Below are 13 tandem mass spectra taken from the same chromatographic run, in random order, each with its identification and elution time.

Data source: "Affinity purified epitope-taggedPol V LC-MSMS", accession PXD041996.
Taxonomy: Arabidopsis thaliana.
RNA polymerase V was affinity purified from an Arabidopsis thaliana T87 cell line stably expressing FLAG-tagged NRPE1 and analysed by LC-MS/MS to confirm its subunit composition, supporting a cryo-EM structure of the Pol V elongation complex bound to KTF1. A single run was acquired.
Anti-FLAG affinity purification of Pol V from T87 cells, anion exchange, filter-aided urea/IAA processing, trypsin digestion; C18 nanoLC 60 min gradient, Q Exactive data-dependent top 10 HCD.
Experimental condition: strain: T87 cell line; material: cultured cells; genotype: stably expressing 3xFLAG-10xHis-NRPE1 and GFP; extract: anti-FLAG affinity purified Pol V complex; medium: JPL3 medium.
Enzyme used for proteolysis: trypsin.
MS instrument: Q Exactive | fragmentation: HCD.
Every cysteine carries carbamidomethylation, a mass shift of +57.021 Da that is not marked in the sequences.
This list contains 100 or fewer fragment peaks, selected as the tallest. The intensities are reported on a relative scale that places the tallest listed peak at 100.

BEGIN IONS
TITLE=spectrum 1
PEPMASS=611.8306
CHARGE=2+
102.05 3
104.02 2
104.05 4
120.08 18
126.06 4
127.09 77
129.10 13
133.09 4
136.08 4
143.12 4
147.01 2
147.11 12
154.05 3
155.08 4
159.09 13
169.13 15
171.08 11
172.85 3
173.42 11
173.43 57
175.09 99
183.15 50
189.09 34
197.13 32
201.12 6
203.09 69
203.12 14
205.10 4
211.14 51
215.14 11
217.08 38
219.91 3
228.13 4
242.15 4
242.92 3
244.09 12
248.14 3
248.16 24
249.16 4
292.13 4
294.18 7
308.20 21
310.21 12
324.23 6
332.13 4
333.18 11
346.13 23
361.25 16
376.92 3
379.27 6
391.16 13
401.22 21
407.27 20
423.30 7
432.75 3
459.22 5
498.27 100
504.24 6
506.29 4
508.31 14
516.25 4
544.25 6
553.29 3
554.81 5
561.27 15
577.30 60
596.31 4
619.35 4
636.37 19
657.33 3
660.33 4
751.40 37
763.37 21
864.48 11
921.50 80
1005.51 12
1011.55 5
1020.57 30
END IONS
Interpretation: AMVGLDQFITK [almost certain, 99%]
Interpreted peaks: 147.11: y1 | 248.16: y2 | 361.25: y3 | 508.31: y4 | 636.37: y5 | 751.40: y6 | 864.48: y7 | 432.75: y7^2 | 921.50: y8 | 1020.57: y9 | 203.09: b2 | 129.10: y1-H2O | 619.35: y5-NH3 | 175.09: a2 | 391.16: int. DQF | 504.24: int. LDQF | 104.05: immonium M | 120.08: immonium F
tR = 30.9 min

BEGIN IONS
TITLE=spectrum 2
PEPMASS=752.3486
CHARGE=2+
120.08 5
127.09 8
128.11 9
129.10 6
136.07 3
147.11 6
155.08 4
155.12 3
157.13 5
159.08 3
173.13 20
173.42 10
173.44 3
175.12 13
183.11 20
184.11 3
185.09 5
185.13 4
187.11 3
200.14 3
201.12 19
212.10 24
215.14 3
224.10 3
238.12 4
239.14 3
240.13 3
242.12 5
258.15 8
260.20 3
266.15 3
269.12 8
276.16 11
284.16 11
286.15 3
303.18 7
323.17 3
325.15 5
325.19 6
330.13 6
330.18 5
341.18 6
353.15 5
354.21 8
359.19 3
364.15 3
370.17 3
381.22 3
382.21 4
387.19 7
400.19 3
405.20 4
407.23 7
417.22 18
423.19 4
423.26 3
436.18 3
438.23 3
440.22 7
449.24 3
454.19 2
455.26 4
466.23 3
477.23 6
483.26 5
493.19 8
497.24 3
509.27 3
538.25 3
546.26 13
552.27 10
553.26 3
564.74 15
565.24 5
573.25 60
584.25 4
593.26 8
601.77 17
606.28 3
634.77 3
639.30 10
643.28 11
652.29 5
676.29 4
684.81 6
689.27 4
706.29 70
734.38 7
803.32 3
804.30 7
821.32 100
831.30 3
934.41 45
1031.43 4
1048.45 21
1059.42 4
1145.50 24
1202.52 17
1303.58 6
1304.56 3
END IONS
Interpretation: VTTGPNLDCENQR [almost certain, 99%]
Interpreted peaks: 175.12: y1 | 303.18: y2 | 417.22: y3 | 546.26: y4 | 706.29: y5 | 821.32: y6 | 934.41: y7 | 1048.45: y8 | 1145.50: y9 | 573.25: y9^2 | 1202.52: y10 | 601.77: y10^2 | 1303.58: y11 | 652.29: y11^2 | 201.12: b2 | 359.19: b4 | 286.15: y2-NH3 | 400.19: y3-NH3 | 689.27: y5-NH3 | 803.32: y6-H2O | 804.30: y6-NH3 | 1031.43: y8-NH3 | 564.74: y9-NH3^2 | 593.26: y10-NH3^2 | 643.28: y11-H2O^2 | 183.11: b2-H2O | 284.16: b3-H2O | 341.18: b4-H2O | 438.23: b5-H2O | 553.26: b6-NH3 | 173.13: a2 | 127.09: int. GP-CO | 155.08: int. GP | 159.08: int. TG | 184.11: int. PN-CO | 212.10: int. PN | 269.12: int. GPN | 325.19: int. PNL | 370.17: int. TGPN | 382.21: int. GPNL | 440.22: int. PNLD
tR = 11.9 min

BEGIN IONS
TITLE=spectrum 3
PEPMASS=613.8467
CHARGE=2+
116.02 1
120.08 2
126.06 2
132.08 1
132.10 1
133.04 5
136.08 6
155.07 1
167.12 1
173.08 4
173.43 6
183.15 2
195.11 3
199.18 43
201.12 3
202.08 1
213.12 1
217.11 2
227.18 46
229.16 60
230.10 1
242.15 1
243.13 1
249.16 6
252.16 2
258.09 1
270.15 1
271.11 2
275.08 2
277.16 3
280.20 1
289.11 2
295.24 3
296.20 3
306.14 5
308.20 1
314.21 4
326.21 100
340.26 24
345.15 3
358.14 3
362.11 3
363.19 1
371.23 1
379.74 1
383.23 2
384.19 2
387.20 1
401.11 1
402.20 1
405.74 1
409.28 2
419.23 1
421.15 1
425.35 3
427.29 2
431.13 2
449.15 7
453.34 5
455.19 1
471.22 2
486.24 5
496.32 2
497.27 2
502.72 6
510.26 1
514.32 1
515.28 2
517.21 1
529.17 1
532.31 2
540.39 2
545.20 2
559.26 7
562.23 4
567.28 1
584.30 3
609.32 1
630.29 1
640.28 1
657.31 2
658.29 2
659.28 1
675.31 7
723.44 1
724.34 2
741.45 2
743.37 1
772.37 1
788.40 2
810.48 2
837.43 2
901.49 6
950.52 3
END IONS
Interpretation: LILISSNCPPL [almost certain, 99%]
Interpreted peaks: 132.10: y1 | 229.16: y2 | 326.21: y3 | 486.24: y4 | 227.18: b2 | 340.26: b3 | 453.34: b4 | 741.45: b7 | 901.49: b8 | 308.20: y3-H2O | 723.44: b7-H2O | 199.18: a2 | 425.35: a4 | 167.12: int. PP-CO | 195.11: int. PP | 201.12: int. IS | 202.08: int. SN | 230.10: int. CP-CO | 258.09: int. CP | 271.11: int. SSN-H2O | 275.08: int. NC | 289.11: int. SSN | 296.20: int. LIS-H2O | 314.21: int. LIS | 362.11: int. SNC | 402.20: int. ISSN | 427.29: int. ILIS | 449.15: int. SSNC | 133.04: immonium C(cam)
tR = 35.2 min

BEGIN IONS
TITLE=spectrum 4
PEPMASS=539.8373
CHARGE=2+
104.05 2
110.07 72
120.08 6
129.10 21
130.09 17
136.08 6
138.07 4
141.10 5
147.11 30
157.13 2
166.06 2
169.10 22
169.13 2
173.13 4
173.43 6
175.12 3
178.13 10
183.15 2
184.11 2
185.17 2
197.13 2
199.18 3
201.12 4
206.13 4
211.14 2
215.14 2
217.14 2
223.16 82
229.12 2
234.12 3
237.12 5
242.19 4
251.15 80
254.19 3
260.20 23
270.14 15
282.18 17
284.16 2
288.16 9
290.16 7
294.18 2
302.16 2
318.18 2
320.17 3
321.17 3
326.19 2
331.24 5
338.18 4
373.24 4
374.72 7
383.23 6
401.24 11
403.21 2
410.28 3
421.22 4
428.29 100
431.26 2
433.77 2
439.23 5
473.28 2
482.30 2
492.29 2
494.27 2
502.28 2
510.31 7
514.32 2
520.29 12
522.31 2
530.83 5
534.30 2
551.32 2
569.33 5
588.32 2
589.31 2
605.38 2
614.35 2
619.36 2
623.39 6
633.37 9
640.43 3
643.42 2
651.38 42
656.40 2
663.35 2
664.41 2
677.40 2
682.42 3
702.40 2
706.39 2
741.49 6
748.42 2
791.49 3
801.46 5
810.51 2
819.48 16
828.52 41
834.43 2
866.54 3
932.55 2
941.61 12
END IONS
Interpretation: HLSTVIPAIK [almost certain, 99%]
Interpreted peaks: 147.11: y1 | 260.20: y2 | 331.24: y3 | 428.29: y4 | 741.49: y7 | 828.52: y8 | 941.61: y9 | 251.15: b2 | 338.18: b3 | 439.23: b4 | 651.38: b6 | 326.19: b6^2 | 374.72: b7^2 | 819.48: b8 | 932.55: b9 | 129.10: y1-H2O | 130.09: y1-NH3 | 242.19: y2-H2O | 410.28: y4-H2O | 810.51: y8-H2O | 421.22: b4-H2O | 520.29: b5-H2O | 633.37: b6-H2O | 801.46: b8-H2O | 401.24: b8-H2O^2 | 223.16: a2 | 623.39: a6 | 530.83: precursor-H2O^2 | 141.10: int. PA-CO | 169.10: int. PA | 173.13: int. LS-CO | 183.15: int. IP-CO | 201.12: int. LS | 211.14: int. IP | 270.14: int. STV-H2O | 282.18: int. IPA | 288.16: int. STV | 110.07: immonium H
tR = 18.7 min

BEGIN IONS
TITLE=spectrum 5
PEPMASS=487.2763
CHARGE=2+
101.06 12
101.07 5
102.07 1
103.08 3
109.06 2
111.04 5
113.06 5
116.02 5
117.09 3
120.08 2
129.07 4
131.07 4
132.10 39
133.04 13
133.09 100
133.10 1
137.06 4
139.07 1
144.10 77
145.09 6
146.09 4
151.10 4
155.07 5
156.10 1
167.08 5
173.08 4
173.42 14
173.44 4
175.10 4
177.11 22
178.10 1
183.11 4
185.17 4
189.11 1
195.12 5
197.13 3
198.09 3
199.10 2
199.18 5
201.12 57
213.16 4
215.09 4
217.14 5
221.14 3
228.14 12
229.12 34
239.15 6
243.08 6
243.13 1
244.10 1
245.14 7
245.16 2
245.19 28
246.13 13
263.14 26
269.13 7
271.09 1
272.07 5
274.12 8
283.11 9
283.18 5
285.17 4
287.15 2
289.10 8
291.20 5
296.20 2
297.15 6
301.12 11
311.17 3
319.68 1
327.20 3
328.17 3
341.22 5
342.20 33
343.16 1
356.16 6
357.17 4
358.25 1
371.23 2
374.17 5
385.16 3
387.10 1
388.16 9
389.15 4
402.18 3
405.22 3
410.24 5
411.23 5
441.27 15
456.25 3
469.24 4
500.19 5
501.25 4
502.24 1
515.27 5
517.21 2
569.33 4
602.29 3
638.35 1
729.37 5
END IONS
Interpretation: DLIVQCLL [almost certain, 99%]
Interpreted peaks: 132.10: y1 | 245.19: y2 | 405.22: y3 | 229.12: b2 | 342.20: b3 | 441.27: b4 | 569.33: b5 | 515.27: y4-H2O | 201.12: a2 | 341.22: int. IVQ | 388.16: int. VQC | 402.18: int. QCL | 101.07: immonium Q | 133.04: immonium C(cam) | 133.10: y1 iso1
tR = 38.9 min

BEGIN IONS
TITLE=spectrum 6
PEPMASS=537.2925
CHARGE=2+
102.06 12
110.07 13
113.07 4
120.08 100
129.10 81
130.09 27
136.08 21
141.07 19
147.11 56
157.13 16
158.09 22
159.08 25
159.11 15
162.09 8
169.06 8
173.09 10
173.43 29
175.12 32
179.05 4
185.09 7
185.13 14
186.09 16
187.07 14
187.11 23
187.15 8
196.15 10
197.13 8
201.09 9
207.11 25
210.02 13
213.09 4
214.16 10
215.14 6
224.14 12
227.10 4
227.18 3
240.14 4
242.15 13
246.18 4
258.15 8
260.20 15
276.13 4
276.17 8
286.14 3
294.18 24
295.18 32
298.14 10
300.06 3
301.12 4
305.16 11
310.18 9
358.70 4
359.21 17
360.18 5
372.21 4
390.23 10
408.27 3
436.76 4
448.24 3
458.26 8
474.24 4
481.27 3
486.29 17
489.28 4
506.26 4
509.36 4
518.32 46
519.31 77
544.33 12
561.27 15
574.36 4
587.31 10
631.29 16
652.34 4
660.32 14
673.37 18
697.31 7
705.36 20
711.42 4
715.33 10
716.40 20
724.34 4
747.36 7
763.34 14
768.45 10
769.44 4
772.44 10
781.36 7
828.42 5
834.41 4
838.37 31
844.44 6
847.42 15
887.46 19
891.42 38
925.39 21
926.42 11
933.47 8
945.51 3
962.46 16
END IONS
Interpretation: ASFGHSQIVK [almost certain, 99%]
Interpreted peaks: 147.11: y1 | 246.18: y2 | 574.36: y5 | 711.42: y6 | 768.45: y7 | 458.26: y8^2 | 159.08: b2 | 715.33: b7 | 828.42: b8 | 129.10: y1-H2O | 130.09: y1-NH3 | 141.07: b2-H2O | 697.31: b7-H2O | 110.07: immonium H | 120.08: immonium F
tR = 10.2 min

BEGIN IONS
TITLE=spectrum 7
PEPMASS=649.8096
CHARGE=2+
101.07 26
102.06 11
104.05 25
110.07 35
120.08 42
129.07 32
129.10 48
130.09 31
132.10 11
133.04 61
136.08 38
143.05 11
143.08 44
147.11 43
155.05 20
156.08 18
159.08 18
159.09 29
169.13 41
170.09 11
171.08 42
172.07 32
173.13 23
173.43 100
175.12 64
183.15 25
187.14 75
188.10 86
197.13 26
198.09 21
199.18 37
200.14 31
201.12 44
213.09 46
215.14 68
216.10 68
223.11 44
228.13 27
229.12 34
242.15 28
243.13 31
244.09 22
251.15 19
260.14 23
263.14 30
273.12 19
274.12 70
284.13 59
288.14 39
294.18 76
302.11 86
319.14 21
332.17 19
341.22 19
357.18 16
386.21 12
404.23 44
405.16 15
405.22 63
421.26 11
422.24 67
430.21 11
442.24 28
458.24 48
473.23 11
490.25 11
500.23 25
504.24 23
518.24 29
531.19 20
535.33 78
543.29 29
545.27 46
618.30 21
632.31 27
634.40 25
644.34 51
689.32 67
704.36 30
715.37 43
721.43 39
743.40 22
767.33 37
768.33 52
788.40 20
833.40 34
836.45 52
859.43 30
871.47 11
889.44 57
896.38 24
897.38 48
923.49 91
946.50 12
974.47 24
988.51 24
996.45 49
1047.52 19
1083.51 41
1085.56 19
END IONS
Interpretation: NTCSN[Deamidated]SVIQFK [almost certain, 99%]
Interpreted peaks: 147.11: y1 | 294.18: y2 | 422.24: y3 | 535.33: y4 | 634.40: y5 | 721.43: y6 | 836.45: y7 | 923.49: y8 | 1083.51: y9 | 216.10: b2 | 129.10: y1-H2O | 130.09: y1-NH3 | 404.23: y3-H2O | 405.22: y3-NH3 | 198.09: b2-H2O | 188.10: a2 | 341.22: int. VIQ | 101.07: immonium Q | 120.08: immonium F | 133.04: immonium C(cam)
tR = 18.5 min

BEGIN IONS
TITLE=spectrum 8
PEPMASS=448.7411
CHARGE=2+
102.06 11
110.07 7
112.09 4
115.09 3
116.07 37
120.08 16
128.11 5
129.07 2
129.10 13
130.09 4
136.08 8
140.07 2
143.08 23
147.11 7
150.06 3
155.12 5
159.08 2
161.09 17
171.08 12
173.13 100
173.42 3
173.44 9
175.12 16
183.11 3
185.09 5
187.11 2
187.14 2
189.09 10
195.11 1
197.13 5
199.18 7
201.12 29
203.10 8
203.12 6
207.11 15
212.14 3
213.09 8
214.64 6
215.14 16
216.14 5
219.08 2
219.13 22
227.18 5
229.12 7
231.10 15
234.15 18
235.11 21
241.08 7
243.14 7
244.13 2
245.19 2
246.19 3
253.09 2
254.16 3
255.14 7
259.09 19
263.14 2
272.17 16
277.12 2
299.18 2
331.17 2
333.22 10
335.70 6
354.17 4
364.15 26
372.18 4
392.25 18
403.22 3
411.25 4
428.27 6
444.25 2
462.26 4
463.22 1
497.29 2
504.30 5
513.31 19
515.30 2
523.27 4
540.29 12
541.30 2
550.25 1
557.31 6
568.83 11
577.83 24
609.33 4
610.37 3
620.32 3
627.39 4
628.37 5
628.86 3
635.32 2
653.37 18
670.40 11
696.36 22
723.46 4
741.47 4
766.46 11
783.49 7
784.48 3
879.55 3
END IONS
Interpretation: SISFEVSK [almost certain, 99%]
Interpreted peaks: 147.11: y1 | 234.15: y2 | 333.22: y3 | 462.26: y4 | 609.33: y5 | 696.36: y6 | 201.12: b2 | 129.10: y1-H2O | 130.09: y1-NH3 | 216.14: y2-H2O | 444.25: y4-H2O | 183.11: b2-H2O | 173.13: a2 | 364.15: int. SFE | 463.22: int. SFEV | 102.06: immonium E | 120.08: immonium F
tR = 17.1 min

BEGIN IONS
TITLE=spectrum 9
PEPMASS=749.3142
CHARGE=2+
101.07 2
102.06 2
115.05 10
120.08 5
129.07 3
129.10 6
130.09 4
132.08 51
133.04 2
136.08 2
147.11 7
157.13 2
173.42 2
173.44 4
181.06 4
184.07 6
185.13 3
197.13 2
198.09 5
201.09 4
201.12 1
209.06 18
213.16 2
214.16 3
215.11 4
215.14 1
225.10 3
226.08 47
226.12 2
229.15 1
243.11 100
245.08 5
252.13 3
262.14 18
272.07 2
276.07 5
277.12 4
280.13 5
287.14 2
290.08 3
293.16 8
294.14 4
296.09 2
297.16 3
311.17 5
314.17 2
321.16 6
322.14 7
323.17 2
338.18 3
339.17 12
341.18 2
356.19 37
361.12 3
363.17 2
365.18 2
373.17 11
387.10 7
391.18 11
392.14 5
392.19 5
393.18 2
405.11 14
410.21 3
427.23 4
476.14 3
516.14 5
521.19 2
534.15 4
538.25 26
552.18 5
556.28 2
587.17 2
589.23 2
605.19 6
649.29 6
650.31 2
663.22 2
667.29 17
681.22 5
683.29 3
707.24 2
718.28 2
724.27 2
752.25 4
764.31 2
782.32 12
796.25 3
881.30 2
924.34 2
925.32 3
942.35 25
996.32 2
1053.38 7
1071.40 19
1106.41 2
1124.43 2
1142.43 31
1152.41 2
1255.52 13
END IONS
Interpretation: NQLAECDEFEDK [almost certain, 99%]
Interpreted peaks: 147.11: y1 | 262.14: y2 | 391.18: y3 | 538.25: y4 | 667.29: y5 | 782.32: y6 | 942.35: y7 | 1071.40: y8 | 1142.43: y9 | 1255.52: y10 | 243.11: b2 | 356.19: b3 | 427.23: b4 | 556.28: b5 | 129.10: y1-H2O | 130.09: y1-NH3 | 373.17: y3-H2O | 649.29: y5-H2O | 764.31: y6-H2O | 924.34: y7-H2O | 925.32: y7-NH3 | 1053.38: y8-H2O | 1124.43: y9-H2O | 683.29: y11-H2O^2 | 225.10: b2-H2O | 226.08: b2-NH3 | 338.18: b3-H2O | 339.17: b3-NH3 | 410.21: b4-NH3 | 215.11: a2 | 157.13: int. LA-CO | 185.13: int. LA | 201.09: int. AE | 245.08: int. DE | 272.07: int. EC-H2O | 276.07: int. CD | 277.12: int. EF | 290.08: int. EC | 314.17: int. LAE | 361.12: int. AEC | 387.10: int. ECD-H2O | 405.11: int. ECD | 476.14: int. AECD | 521.19: int. DEFE | 534.15: int. ECDE | 552.18: int. CDEF | 101.07: immonium Q | 102.06: immonium E | 120.08: immonium F | 133.04: immonium C(cam)
tR = 16.3 min

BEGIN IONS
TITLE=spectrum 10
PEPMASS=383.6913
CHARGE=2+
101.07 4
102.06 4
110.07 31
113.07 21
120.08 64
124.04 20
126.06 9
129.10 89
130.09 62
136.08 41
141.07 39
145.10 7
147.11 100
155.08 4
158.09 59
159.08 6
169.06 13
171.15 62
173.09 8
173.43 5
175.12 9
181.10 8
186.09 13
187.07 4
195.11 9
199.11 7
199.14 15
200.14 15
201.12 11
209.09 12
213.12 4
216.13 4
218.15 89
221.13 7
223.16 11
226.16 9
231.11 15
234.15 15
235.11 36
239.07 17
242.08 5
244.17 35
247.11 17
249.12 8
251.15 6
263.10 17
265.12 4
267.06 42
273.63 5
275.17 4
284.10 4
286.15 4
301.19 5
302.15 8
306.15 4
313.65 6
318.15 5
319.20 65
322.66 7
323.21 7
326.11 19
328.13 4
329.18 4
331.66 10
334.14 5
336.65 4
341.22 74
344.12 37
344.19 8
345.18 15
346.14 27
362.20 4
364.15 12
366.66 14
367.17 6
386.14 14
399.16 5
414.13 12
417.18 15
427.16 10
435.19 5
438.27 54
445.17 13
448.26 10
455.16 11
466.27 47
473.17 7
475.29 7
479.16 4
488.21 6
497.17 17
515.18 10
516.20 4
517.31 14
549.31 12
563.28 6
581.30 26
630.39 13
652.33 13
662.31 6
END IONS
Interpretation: NADFTAK [almost certain, 99%]
Interpreted peaks: 147.11: y1 | 218.15: y2 | 319.20: y3 | 466.27: y4 | 581.30: y5 | 652.33: y6 | 186.09: b2 | 129.10: y1-H2O | 130.09: y1-NH3 | 200.14: y2-H2O | 201.12: y2-NH3 | 301.19: y3-H2O | 448.26: y4-H2O | 563.28: y5-H2O | 169.06: b2-NH3 | 158.09: a2 | 334.14: int. ADF | 346.14: int. DFT-H2O | 364.15: int. DFT | 435.19: int. ADFT | 120.08: immonium F
tR = 7.8 min

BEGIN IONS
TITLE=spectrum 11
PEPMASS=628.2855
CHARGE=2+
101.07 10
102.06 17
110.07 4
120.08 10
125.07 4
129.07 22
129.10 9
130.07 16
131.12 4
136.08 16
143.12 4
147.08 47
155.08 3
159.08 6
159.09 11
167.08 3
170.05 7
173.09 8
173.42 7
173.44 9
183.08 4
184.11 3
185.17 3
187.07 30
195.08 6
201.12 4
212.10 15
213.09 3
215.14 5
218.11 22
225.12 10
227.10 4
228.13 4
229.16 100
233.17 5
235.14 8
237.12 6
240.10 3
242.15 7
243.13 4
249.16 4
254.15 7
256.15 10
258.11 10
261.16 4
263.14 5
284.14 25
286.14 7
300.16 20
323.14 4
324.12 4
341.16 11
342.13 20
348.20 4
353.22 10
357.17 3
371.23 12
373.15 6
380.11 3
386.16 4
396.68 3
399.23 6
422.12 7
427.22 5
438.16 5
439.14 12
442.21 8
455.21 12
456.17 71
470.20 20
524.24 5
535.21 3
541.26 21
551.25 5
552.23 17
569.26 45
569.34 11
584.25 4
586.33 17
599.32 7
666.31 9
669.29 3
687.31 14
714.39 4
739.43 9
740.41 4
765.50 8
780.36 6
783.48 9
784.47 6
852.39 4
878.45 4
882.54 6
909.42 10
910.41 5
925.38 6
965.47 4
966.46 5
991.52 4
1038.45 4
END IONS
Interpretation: NPEDIPWGEAGA [almost certain, 99%]
Interpreted peaks: 147.08: y2 | 218.11: y3 | 687.31: y7 | 212.10: b2 | 456.17: b4 | 569.26: b5 | 666.31: b6 | 852.39: b7 | 909.42: b8 | 1038.45: b9 | 129.07: y2-H2O | 386.16: y5-H2O | 669.29: y7-H2O | 195.08: b2-NH3 | 323.14: b3-H2O | 324.12: b3-NH3 | 438.16: b4-H2O | 439.14: b4-NH3 | 551.25: b5-H2O | 552.23: b5-NH3 | 184.11: a2 | 240.10: int. GEA-H2O | 258.11: int. GEA | 342.13: int. PED | 373.15: int. WGE | 470.20: int. PWGE | 102.06: immonium E | 159.09: immonium W
tR = 29.5 min

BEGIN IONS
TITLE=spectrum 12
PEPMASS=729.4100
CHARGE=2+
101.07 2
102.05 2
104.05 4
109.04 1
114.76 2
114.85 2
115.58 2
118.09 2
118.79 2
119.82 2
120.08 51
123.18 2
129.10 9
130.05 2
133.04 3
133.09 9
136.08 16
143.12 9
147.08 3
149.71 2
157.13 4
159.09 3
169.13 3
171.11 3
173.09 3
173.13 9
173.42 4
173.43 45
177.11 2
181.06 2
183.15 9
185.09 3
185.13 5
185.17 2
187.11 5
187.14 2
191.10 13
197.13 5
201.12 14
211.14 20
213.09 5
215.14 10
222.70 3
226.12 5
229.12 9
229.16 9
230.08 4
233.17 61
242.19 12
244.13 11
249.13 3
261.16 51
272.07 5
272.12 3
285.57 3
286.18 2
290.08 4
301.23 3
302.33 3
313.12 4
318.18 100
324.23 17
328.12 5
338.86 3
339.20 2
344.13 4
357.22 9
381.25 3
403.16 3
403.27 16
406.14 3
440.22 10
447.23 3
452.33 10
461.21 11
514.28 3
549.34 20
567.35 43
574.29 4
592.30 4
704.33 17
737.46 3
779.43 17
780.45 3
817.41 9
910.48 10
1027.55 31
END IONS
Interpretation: FLGLPLLKDPDMV [almost certain, 99%]
Interpreted peaks: 118.09: y1 | 249.13: y2 | 461.21: y4 | 704.33: y6 | 817.41: y7 | 1027.55: y9 | 514.28: y9^2 | 261.16: b2 | 318.18: b3 | 233.17: a2 | 143.12: int. LG-CO | 171.11: int. LG | 183.15: int. LP-CO | 185.09: int. DP-CO | 211.14: int. LP | 213.09: int. DP | 242.19: int. LK | 244.13: int. KD | 324.23: int. LPL | 328.12: int. DPD | 344.13: int. PDM | 357.22: int. LKD | 381.25: int. LGLP | 452.33: int. PLLK | 567.35: int. PLLKD | 104.05: immonium M | 120.08: immonium F
tR = 38.7 min

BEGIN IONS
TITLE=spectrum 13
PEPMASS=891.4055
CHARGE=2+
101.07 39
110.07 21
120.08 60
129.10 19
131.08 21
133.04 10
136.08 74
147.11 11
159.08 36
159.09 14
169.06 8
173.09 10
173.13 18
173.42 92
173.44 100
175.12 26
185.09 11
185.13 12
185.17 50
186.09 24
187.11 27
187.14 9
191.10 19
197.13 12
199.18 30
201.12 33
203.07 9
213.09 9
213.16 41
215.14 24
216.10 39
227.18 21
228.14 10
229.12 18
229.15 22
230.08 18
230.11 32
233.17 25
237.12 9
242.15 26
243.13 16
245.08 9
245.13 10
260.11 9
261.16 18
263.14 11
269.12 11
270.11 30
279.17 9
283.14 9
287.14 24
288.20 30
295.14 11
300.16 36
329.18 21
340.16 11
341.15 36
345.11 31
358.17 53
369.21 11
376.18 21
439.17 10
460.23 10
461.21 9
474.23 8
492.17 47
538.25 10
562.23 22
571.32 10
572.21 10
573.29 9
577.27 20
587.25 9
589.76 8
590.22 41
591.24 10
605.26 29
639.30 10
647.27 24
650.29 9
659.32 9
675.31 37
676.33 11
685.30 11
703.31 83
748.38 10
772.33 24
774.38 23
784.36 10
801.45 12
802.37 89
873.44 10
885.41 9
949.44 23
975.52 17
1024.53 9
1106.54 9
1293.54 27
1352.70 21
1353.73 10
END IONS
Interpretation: YSDSHLVFNDDIQGTA [almost certain, 99%]
Interpreted peaks: 191.10: y2 | 376.18: y4 | 590.22: b5 | 703.31: b6 | 802.37: b7 | 949.44: b8 | 589.76: b10^2 | 1293.54: b11 | 647.27: b11^2 | 173.09: y2-H2O | 230.11: y3-H2O | 358.17: y4-H2O | 572.21: b5-H2O | 685.30: b6-H2O | 784.36: b7-H2O | 562.23: a5 | 675.31: a6 | 774.38: a7 | 269.12: int. QGT-H2O | 287.14: int. QGT | 345.11: int. NDD | 492.17: int. FNDD | 101.07: immonium Q | 110.07: immonium H | 120.08: immonium F | 136.08: immonium Y
tR = 26.5 min